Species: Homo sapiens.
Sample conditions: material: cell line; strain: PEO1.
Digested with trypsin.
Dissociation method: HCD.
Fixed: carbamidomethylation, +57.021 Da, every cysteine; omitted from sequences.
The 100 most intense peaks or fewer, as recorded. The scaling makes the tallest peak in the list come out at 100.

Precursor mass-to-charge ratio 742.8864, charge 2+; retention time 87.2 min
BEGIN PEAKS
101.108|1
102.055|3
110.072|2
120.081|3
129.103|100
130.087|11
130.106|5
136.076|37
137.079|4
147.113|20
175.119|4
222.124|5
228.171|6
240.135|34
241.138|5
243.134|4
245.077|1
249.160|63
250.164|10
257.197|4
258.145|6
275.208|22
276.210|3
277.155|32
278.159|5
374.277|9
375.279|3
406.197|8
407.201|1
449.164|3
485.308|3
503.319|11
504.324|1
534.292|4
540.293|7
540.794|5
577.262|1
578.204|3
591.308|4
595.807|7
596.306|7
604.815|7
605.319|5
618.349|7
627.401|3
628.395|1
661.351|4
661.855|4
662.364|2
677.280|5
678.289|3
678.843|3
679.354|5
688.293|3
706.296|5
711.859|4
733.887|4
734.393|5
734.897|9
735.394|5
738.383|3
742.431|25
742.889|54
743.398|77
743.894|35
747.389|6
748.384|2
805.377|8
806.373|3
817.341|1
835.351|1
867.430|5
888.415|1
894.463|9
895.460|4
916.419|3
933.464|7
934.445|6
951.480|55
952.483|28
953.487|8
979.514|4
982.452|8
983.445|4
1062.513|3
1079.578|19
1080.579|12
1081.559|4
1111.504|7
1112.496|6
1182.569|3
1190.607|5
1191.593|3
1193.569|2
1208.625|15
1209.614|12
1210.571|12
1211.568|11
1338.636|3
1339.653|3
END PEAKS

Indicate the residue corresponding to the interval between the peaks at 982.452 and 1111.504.
The interval measures 129.052 and matches glutamate (E), residue mass 129.043.

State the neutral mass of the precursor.
In daltons, 1483.758, from (m/z − 1.00728) × 2.

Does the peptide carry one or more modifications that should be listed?
None to report.

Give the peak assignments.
[(147.113, "y1"), (275.208, "y2"), (374.277, "y3"), (503.319, "y4"), (618.349, "y5"), (747.389, "y6"), (894.463, "y7"), (951.480, "y8"), (1079.578, "y9"), (540.293, "y9^2"), (1208.625, "y10"), (604.815, "y10^2"), (661.351, "y11^2"), (277.155, "b2"), (406.197, "b3"), (534.292, "b4"), (591.308, "b5"), (738.383, "b6"), (867.430, "b7"), (982.452, "b8"), (1111.504, "b9"), (1210.571, "b10"), (1338.636, "b11"), (129.103, "y1-H2O"), (130.087, "y1-NH3"), (257.197, "y2-H2O"), (485.308, "y4-H2O"), (933.464, "y8-H2O"), (934.445, "y8-NH3"), (1190.607, "y10-H2O"), (1191.593, "y10-NH3"), (595.807, "y10-H2O^2"), (596.306, "y10-NH3^2"), (249.160, "a2"), (1182.569, "a10"), (733.887, "parent-H2O^2"), (742.889, "parent^2"), (228.171, "internal VK"), (240.135, "internal EK-H2O"), (243.134, "internal LE"), (245.077, "internal ED"), (258.145, "internal EK"), (449.164, "internal GFED"), (101.108, "imm(K)"), (102.055, "imm(E)"), (120.081, "imm(F)"), (136.076, "imm(Y)"), (130.106, "y1-H2O isotope"), (137.079, "imm(Y) isotope"), (241.138, "internal EK-H2O isotope"), (250.164, "a2 isotope"), (276.210, "y2 isotope"), (278.159, "b2 isotope"), (375.279, "y3 isotope"), (407.201, "b3 isotope"), (504.324, "y4 isotope"), (540.794, "y9^2 isotope"), (605.319, "y10^2 isotope"), (661.855, "y11^2 isotope"), (734.393, "parent-H2O^2 isotope"), (743.398, "parent^2 isotope"), (743.894, "parent^2 2nd isotope"), (895.460, "y7 isotope"), (952.483, "y8 isotope"), (953.487, "y8 2nd isotope"), (1080.579, "y9 isotope"), (1211.568, "b10 isotope")]

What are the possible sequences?
YLEKGFEDEVKK
Confidence: near certain
Lower-ranked matches: nothing close

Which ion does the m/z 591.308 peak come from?
m/z 591.308 = b5; the first 5 residues (YLEKG), charge 1+.